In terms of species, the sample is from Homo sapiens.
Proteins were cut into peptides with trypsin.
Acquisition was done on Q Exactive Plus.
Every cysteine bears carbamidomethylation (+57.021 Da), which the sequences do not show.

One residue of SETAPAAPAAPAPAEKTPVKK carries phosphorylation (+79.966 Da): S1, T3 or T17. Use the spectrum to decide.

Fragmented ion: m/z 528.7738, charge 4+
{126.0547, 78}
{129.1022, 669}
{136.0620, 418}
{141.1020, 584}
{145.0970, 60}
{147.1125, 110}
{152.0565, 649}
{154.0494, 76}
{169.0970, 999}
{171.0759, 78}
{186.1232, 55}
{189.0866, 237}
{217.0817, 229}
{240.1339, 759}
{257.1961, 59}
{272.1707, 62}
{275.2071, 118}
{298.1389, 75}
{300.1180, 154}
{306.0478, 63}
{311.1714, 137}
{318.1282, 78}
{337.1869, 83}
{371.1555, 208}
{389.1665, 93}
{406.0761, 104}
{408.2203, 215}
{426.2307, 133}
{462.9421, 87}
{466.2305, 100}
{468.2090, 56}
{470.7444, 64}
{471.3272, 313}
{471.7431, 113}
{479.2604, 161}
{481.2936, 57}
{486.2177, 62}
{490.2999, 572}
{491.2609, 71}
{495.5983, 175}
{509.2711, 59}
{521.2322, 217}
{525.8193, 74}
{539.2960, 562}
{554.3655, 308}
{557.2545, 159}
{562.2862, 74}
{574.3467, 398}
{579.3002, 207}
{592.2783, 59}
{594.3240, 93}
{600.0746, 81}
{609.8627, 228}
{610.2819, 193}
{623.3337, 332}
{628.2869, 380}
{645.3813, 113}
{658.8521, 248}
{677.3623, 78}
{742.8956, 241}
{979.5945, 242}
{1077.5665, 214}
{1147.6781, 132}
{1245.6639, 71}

Modification at T17 explains y11^2 at 623.3337, b7 at 628.2869 and y12^2 at 658.8521; modification at T3 does not. For y11^2 at 623.3337, b7 at 628.2869 and y12^2 at 658.8521, T17 gives a match and placement on S1 gives none. The site of modification is T17; the peptide is SETAPAAPAAPAPAEKT[Phospho]PVKK.

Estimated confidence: 0.99
What each peak is:
m/z 129.10: y1-H2O
m/z 141.10: internal AP-CO
m/z 147.11: y1
m/z 169.10: internal AP
m/z 189.09: a2
m/z 217.08: b2
m/z 240.13: internal APA
m/z 257.20: y2-H2O
m/z 275.21: y2
m/z 298.14: internal PAE
m/z 300.12: b3-H2O
m/z 311.17: internal APAA
m/z 318.13: b3
m/z 337.19: internal PAAP
m/z 371.16: b4-H2O
m/z 389.17: b4
m/z 408.22: internal PAAPA
m/z 426.23: internal PAEK
m/z 466.23: internal PAPAE
m/z 468.21: b5-H2O
m/z 471.33: y4
m/z 479.26: internal PAAPAA
m/z 486.22: b5
m/z 490.30: y9-H3PO4^2
m/z 495.60: y14^3
m/z 525.82: y10-H3PO4^2
m/z 554.37: y5-H3PO4
m/z 557.25: b6
m/z 574.35: y11-H3PO4^2
m/z 594.32: internal PAPAEK
m/z 609.86: y12-H3PO4^2
m/z 610.28: b7-H2O
m/z 623.33: y11^2
m/z 628.29: b7
m/z 645.38: y13-H3PO4^2
m/z 658.85: y12^2
m/z 742.90: y14^2
m/z 979.59: y9-H3PO4
m/z 1077.57: y9
m/z 1147.68: y11-H3PO4
m/z 1245.66: y11